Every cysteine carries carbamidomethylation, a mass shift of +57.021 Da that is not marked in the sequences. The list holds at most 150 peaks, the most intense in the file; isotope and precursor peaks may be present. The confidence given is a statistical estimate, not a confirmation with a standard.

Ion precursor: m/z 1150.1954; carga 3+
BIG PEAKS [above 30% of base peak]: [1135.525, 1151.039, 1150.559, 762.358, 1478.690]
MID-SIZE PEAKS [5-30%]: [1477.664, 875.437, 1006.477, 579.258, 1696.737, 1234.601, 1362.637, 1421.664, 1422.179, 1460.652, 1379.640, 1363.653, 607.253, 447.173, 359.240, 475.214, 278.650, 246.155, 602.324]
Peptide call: YAEGWPGERVYAGCVYIDQVEMICNELAR (very likely)
Calculated mass: 3447.5686 Da
Intensity explained: 62%
Bonds covered: 12 of 28
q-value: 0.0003
Source protein: Serine hydroxymethyltransferase (glyA, A0A060HMT8)
Organism: Nitrososphaera viennensis
Ions assigned:
246.155  y2+
359.240  y3+
602.324  y5+
762.358  y6+
875.437  y7+
1006.477  y8+
1135.525  y9+
1234.601  y10+
1362.637  y11+
1477.664  y12+
1421.664  y24++
607.253  b5+
1379.640  b12+
1460.652  y12-NH3+
579.258  a5+

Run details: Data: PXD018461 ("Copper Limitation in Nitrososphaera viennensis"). The biological material was derived from Nitrososphaera viennensis EN76. Conditions of this sample: strain: EN76; material: cells; treatment: copper limitation (TETA chelator); time: 13 days; extract: TRIzol protein extract. The proteins were cleaved with trypsin. The mass spectrometer was Q Exactive Plus. Peaks come from MaxQuant's processed lists, in which most multiply charged fragments are given as 1+.